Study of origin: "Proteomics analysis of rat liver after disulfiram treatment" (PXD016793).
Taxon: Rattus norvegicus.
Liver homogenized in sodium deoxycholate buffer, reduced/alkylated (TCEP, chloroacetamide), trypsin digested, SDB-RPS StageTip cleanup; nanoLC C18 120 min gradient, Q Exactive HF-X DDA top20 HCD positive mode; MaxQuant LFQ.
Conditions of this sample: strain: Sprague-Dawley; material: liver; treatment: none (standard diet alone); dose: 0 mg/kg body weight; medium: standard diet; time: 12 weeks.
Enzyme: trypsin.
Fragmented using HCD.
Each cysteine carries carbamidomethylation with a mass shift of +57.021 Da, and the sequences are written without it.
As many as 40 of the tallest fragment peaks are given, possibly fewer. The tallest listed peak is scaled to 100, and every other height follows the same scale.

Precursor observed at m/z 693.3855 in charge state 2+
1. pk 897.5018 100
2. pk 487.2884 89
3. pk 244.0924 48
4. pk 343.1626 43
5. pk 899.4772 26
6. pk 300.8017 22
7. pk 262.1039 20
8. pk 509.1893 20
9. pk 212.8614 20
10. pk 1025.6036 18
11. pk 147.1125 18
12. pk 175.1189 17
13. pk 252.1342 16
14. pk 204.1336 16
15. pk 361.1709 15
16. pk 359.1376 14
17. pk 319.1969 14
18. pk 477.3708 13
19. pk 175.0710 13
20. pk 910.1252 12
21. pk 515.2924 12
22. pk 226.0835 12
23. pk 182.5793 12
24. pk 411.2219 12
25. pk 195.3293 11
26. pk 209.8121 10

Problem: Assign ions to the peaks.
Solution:
y1	147.1125
y3	319.1969
y5	487.2884
y9	897.5018
y10	1025.6036
b2	175.0710
b3	262.1039
b4	361.1709
b9	899.4772
b3-H2O	244.0924
b4-H2O	343.1626
internal-PVVD	411.2219

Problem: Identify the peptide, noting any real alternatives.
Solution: SSSVKPVVDPATAK
Est. probability: 99%

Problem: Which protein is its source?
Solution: Anamorsin (Ciapin1, Q5XID1), residues 181 to 194.

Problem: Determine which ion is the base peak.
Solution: m/z 897.5018, ion y9, the last 9 residues (PVVDPATAK), charge 1+.

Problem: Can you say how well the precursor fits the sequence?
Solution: Error in ppm: +0.2 (calculated m/z 693.3854).

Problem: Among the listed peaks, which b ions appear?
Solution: b2, b3, b4 and b9.